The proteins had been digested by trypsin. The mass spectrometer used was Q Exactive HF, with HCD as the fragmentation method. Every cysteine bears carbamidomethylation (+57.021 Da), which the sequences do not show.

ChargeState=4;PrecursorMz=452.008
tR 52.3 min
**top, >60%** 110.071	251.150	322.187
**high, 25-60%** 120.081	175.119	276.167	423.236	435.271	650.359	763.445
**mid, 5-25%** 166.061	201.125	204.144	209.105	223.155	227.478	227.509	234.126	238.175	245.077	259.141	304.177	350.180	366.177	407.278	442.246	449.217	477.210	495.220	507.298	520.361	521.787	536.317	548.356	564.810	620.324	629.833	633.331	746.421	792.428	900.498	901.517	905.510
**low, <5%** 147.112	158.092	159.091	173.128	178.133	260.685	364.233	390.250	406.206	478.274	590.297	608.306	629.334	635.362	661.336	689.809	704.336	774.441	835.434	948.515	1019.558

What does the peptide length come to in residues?
A total of 15 residues.

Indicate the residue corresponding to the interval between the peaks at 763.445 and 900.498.
The spacing of 137.053 matches histidine (H), whose residue mass is 137.059.

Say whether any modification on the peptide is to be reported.
No, nothing to report.

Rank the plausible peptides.
LHAILEDIHINLFTR (very strong)

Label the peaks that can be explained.
322.187 -> b3+; 251.150 -> b2+; 110.071 -> H immonium; 763.445 -> y6+; 435.271 -> b4+; 650.359 -> y5+; 276.167 -> y2+; 120.081 -> F immonium; 423.236 -> y3+; 175.119 -> y1+; 223.155 -> a2+; 900.498 -> y7+; 407.278 -> a4+; 620.324 -> y10-H2O++; 548.356 -> b5+; 366.177 -> internal DIH; 521.787 -> b9++; 507.298 -> y8++; 536.317 -> y4+; 495.220 -> internal EDIH; 442.246 -> y7-NH3++; 792.428 -> b7+; 905.510 -> b8+; 259.141 -> y2-NH3+; 209.105 -> internal HA; 564.810 -> y9++; 245.077 -> internal ED; 746.421 -> y6-NH3+; 520.361 -> a5+; 304.177 -> b3-H2O+; 633.331 -> y5-NH3+; 158.092 -> y1-NH3+; 629.334 -> y10++; 478.274 -> internal IHIN; 364.233 -> internal IHI; 406.206 -> y3-NH3+

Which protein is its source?
Bifunctional glutamate/proline--tRNA ligase (EPRS1, A0AAA9TMZ2), residues 1407 to 1421.

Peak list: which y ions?
y1, y2, y3, y4, y5, y6, y7, y8, y9 and y10.